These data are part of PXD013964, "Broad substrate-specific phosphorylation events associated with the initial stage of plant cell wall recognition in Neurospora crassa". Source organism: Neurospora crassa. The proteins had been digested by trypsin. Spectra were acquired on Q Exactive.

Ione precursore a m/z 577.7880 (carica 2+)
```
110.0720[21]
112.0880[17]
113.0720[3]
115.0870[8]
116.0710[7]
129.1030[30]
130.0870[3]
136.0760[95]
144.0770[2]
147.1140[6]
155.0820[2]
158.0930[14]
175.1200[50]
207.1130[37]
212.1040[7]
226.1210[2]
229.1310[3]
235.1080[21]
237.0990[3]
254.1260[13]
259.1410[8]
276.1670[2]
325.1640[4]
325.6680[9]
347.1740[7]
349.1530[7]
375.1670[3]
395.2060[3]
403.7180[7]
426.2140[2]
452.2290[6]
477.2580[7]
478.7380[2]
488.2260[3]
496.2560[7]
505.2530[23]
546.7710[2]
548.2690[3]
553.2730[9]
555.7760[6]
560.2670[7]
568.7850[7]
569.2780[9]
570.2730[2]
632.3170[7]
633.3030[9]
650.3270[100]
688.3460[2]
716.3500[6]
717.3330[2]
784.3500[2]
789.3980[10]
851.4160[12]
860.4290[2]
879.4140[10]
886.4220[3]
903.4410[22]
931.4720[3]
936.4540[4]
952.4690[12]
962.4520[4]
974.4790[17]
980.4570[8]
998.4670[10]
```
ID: YANRPGGYTR
Chance of being right: 99%
Could also be: none close
PTMs: none; Chemical formula: C50H75N17O15; Precursor mass error: -1.2 ppm; Explained intensity: 77%; Species: Neurospora crassa
Ions assigned: 650.3270 is y6, 136.0760 is immonium Y, 175.1200 is y1, 207.1130 is a2, 505.2530 is b4, 903.4410 is y8-NH3, 235.1080 is b2, 112.0880 is immonium R-NH3, 974.4790 is y9-NH3, 158.0930 is y1-NH3, 952.4690 is a9, 851.4160 is a8, 879.4140 is b8, 789.3980 is y7-NH3, 553.2730 is y5, 325.6680 is y6^2, 569.2780 is parent-NH3^2, 633.3030 is y6-NH3, 259.1410 is y2-NH3, 980.4570 is b9, 212.1040 is internal-PGG, 496.2560 is y4, 349.1530 is b3, 568.7850 is parent-H2O^2, 477.2580 is a4, 632.3170 is y6-H2O, 403.7180 is y7^2, 716.3500 is b7, 452.2290 is y8-NH3^2, 962.4520 is b9-H2O, 395.2060 is y7-NH3^2, 375.1670 is internal-PGGY, 488.2260 is b4-NH3, 276.1670 is y2, 155.0820 is internal-PG